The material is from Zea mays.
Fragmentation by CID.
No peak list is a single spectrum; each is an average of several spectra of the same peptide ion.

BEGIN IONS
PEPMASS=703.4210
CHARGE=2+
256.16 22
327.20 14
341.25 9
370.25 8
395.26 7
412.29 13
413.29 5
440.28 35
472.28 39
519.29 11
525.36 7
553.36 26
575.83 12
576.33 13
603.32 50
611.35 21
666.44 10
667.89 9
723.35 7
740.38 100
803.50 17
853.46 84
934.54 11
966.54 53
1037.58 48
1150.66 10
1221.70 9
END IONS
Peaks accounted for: 472.28 (y(4)), 603.32 (y(5)), 740.38 (y(6)), 853.46 (y(7)), 966.54 (y(8)), 1037.58 (y(9)), 519.29 (y(9)²⁺), 1150.66 (y(10)), 575.83 (y(10)²⁺), 1221.70 (y(11)), 611.35 (y(11)²⁺), 667.89 (y(12)²⁺), 256.16 (b(3)), 440.28 (b(5)), 553.36 (b(6)), 666.44 (b(7)), 803.50 (b(8)), 934.54 (b(9)), 723.35 (y(6)-NH3), 412.29 (a(5)), 525.36 (a(6)), 413.29 (a(5) M+1), 576.33 (y(10)²⁺ M+1)
Interpretation: ALALAILHMPSLR (very high)
Matched intensity: 94%; Order not fixed by the main ion series: P10-R13